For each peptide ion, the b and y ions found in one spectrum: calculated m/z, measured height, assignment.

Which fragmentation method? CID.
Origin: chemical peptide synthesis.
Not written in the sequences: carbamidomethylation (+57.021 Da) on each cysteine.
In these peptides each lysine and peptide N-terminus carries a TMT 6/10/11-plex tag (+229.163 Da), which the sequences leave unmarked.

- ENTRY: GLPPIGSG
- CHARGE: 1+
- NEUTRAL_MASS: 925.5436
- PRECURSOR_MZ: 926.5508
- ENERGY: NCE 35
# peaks
287.19/7 b1
400.28/35 b2
430.23/6 y5
497.33/6 b3
527.28/100 y6
640.37/4 y7
707.47/25 b5
764.49/13 b6
851.52/14 b7
END

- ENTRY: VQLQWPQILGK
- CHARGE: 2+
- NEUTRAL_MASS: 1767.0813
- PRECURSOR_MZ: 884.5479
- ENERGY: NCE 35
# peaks
329.24/13 b1
376.28/10 y1
433.30/33 y2
457.30/27 b2
546.38/31 y3
570.38/23 b3
656.40/1 y9(2+)
659.47/18 y4
698.44/100 b4
787.52/7 y5
981.57/1 b6
1070.66/44 y7
1109.63/9 b7
1198.71/16 y8
1222.71/13 b8
1311.80/12 y9
1335.80/15 b9
1392.82/4 b10
1439.86/14 y10
END

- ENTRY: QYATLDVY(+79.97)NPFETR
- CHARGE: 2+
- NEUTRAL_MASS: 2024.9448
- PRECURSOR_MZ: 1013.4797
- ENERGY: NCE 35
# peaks
358.23/21 b1
405.21/4 y3
503.71/1 y7(2+)
521.29/26 b2
552.28/3 y4
553.24/2 y8(2+)
592.33/26 b3
610.75/2 y9(2+)
649.33/34 y5
667.29/2 y10(2+)
693.38/25 b4
753.34/2 y12(2+)
763.37/17 y6
806.46/22 b5
834.87/3 y13(2+)
921.49/100 b6
1006.40/2 y7
1020.56/12 b7
1105.47/73 y8
1220.50/34 y9
1263.59/15 b8
1333.58/18 y10
1377.63/27 b9
1434.63/19 y11
1474.68/1 b10
1505.67/16 y12
1621.75/9 b11
1668.73/16 y13
1750.79/13 b12
1851.84/2 b13
END

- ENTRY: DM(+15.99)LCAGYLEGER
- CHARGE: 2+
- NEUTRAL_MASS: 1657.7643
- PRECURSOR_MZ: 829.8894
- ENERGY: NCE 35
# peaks
304.16/3 y2
345.20/92 b1
361.18/100 y3
383.69/2 y6(2+)
490.23/16 y4
492.23/16 b2
584.28/3 y10(2+)
603.31/20 y5
605.32/29 b3
657.79/6 y11(2+)
765.35/38 b4
766.37/24 y6
823.39/22 y7
836.38/11 b5
893.41/28 b6
894.43/52 y8
1054.46/66 y9
1056.47/49 b7
1167.55/34 y10
1169.55/32 b8
1298.60/88 b9
1314.58/65 y11
1355.62/3 b10
1484.66/44 b11
END

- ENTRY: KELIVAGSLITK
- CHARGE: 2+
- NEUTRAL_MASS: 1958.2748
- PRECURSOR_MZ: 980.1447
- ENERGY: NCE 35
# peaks
376.28/35 y1
477.32/66 y2
556.88/11 b6(2+)
585.39/12 b7(2+)
587.43/43 b1
590.41/36 y3
622.41/16 y10(2+)
628.90/26 b8(2+)
685.44/21 b9(2+)
686.93/4 y11(2+)
703.49/16 y4
716.47/63 b2
741.99/12 b10(2+)
790.52/16 y5
792.51/7 b11(2+)
829.55/67 b3
847.55/75 y6
918.58/96 y7
942.64/100 b4
1017.65/87 y8
1041.71/86 b5
1112.74/66 b6
1130.73/43 y9
1169.77/19 b7
1243.82/41 y10
1256.80/20 b8
1369.88/30 b9
1372.86/48 y11
1482.97/54 b10
1584.01/19 b11
END

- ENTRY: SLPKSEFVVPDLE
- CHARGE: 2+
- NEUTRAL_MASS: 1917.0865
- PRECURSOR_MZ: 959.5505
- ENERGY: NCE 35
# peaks
317.20/2 b1
376.17/24 y3
430.29/4 b2
473.22/38 y4
527.34/4 b3
550.84/5 b6(2+)
572.29/7 y5
624.37/15 b7(2+)
671.36/9 y6
673.91/48 b8(2+)
696.38/1 y10(2+)
723.44/86 b9(2+)
771.97/6 b10(2+)
801.45/4 y12(2+)
818.43/9 y7
829.48/100 b11(2+)
884.60/7 b4
886.02/35 b12(2+)
947.47/4 y8
971.63/1 b5
1034.50/2 y9
1100.67/4 b6
1247.74/3 b7
1346.81/12 b8
1445.88/56 b9
1488.81/4 y11
END

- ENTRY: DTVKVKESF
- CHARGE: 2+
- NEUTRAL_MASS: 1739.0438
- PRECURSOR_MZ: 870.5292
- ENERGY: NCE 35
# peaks
345.20/6 b1
446.24/3 b2
501.32/2 b5(2+)
545.31/4 b3
598.38/6 y6(2+)
647.91/2 y7(2+)
679.95/17 b6(2+)
698.43/100 y8(2+)
739.42/16 y4
744.47/44 b7(2+)
787.99/18 b8(2+)
838.49/16 y5
902.57/10 b4
1001.64/8 b5
1195.75/10 y6
1294.81/3 y7
1395.86/9 y8
END

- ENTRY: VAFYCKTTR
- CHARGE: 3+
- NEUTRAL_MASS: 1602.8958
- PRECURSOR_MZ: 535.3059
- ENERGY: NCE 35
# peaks
175.12/19 y1
276.17/4 y2
329.24/18 b1
367.74/6 y4(2+)
377.21/6 y3
400.28/16 b2
447.76/6 y5(2+)
529.29/100 y6(2+)
547.34/36 b3
602.82/18 y7(2+)
614.35/52 b6(2+)
638.34/72 y8(2+)
664.88/49 b7(2+)
710.41/18 b4
715.40/88 b8(2+)
734.47/3 y4
870.44/3 b5
894.50/1 y5
1057.57/1 y6
1275.67/1 y8
END

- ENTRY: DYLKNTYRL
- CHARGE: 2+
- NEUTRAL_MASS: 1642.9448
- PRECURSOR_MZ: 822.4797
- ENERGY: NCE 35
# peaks
345.20/6 b1
451.27/1 y3
508.26/3 b2
512.31/1 y6(2+)
552.31/2 y4
568.85/1 y7(2+)
597.35/2 b6(2+)
621.34/2 b3
650.38/100 y8(2+)
666.36/3 y5
678.88/4 b7(2+)
756.93/18 b8(2+)
978.60/3 b4
1023.61/4 y6
1092.65/2 b5
1136.70/3 y7
1193.69/1 b6
1299.76/8 y8
1356.76/2 b7
END

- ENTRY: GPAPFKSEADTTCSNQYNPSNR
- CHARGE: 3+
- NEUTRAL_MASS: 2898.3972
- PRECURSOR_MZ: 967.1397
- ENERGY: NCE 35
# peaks
287.19/2 b1
376.19/3 y3
384.24/1 b2
455.28/7 b3
473.25/16 y4
528.83/7 b6(2+)
572.35/6 b7(2+)
587.29/7 y5
636.87/17 b8(2+)
672.39/10 b9(2+)
699.40/3 b5
721.31/2 y12(2+)
729.90/100 b10(2+)
750.35/10 y6
778.82/2 y13(2+)
780.43/6 b11(2+)
814.34/2 y14(2+)
830.95/10 b12(2+)
878.41/6 y7
910.97/7 b13(2+)
922.38/8 y16(2+)
954.48/6 b14(2+)
992.45/4 y8
1011.50/13 b15(2+)
1056.66/3 b6
1075.53/16 b16(2+)
1079.49/6 y9
1101.01/3 y17(2+)
1143.69/5 b7
1157.06/9 b17(2+)
1174.54/3 y18(2+)
1214.09/60 b18(2+)
1223.07/20 y19(2+)
1239.52/9 y10
1258.59/2 y20(2+)
1262.61/3 b19(2+)
1272.74/2 b8
1306.13/2 b20(2+)
1307.11/14 y21(2+)
1340.56/8 y11
1343.77/2 b9
1363.15/18 b21(2+)
1441.61/39 y12
1458.80/3 b10
1556.64/5 y13
1559.85/1 b11
1627.68/7 y14
1660.89/2 b12
1756.72/2 y15
1843.75/3 y16
END